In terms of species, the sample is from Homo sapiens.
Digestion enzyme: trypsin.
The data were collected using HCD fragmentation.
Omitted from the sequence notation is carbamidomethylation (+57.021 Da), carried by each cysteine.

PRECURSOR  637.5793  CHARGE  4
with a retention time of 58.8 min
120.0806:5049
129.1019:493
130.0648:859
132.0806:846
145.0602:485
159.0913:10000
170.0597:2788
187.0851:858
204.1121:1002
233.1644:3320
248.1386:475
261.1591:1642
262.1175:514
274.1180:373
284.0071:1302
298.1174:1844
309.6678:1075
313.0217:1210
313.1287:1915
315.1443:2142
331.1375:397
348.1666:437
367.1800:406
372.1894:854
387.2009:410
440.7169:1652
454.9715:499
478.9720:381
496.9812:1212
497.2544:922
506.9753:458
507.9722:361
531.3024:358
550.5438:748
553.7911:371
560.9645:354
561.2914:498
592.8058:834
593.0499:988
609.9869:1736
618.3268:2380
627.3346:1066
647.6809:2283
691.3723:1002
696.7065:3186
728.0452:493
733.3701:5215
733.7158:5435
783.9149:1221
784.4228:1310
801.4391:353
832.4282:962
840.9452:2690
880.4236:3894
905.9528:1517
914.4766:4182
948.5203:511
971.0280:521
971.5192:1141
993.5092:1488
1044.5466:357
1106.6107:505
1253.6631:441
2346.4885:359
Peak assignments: y4 at 531.3024; y5 +S at 618.3268; y5^2 at 309.6678; y6 +D at 733.3701; y6^2 at 367.1800; y7 +F at 880.4236; y7^2 at 440.7169; y8 +L at 993.5092; y8^2 at 497.2544; y9 +L at 1106.6107; y9^2 at 553.7911; y10 +F at 1253.6631; y10^2 at 627.3346; y11^2 +K at 691.3723; y13^2 +GQ at 783.9149; y14^2 +N at 840.9452; y14^3 at 560.9645; y15^2 +F at 914.4766; y15^3 at 609.9869; y16^2 +L at 971.0280; y16^3 at 647.6809; y17^2 +F at 1044.5466; y17^3 at 696.7065; b2 +GS at 145.0602; b3 +W at 331.1375; y1-18 at 129.1019; y14-17^2 at 832.4282; y15-17^2 at 905.9528; b3-18 at 313.1287; int. FL-28 at 233.1644; int. FL at 261.1591; int. FN at 262.1175; int. SW at 274.1180; int. WQ at 315.1443; Imm-F at 120.0806; Imm-W at 159.0913; y13^2 isotope at 784.4228
What it could be:
#1 GSWQFLFNGQKFLLFDSNNRK isolated at M+1 (90%)
Modified residues: none
Theoretical neutral mass: 2545.2866 Da
Source protein: UL16-binding protein 1 (ULBP1, Q9BZM6)